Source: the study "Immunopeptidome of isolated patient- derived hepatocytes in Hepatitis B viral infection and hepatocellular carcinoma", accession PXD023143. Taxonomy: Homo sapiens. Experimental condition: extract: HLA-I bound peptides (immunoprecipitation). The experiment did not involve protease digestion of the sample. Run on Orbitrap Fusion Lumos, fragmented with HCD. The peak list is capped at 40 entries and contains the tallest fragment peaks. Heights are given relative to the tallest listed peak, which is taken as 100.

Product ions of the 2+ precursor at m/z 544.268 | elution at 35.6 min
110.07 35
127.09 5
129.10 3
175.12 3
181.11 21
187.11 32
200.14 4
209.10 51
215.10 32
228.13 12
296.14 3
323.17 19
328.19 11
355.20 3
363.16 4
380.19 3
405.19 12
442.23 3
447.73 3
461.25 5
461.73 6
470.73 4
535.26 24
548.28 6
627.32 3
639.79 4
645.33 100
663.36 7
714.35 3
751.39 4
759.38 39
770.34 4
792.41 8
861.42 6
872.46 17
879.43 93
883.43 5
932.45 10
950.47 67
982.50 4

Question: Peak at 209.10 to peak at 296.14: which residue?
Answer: The two peaks differ by 87.04; this matches serine (S), residue mass 87.03.

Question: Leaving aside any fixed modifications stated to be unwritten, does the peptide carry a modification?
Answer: No, there is none to report.

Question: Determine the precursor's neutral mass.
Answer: Evaluating 2 × (m/z − 1.00728) gives 1086.521 Da.

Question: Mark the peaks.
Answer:
110.07: immonium H
181.11: a2
209.10: b2
296.14: b3
405.19: b7²⁺
461.73: b8²⁺
535.26: precursor-H2O²⁺
663.36: y5
792.41: y6
861.42: y7-H2O
879.43: y7
932.45: y8-H2O
950.47: y8

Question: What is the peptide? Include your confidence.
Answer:
#1 HASENNRIF | firm, 99%
Probably mixed in: DVLNPSGTQR, charge 2, m/z 543.78; its peaks: y1 175.12, b2 215.10, b3 328.19, b4 442.23, y4 461.25, y5 548.28, y6 645.33, y7 759.38, y8 872.46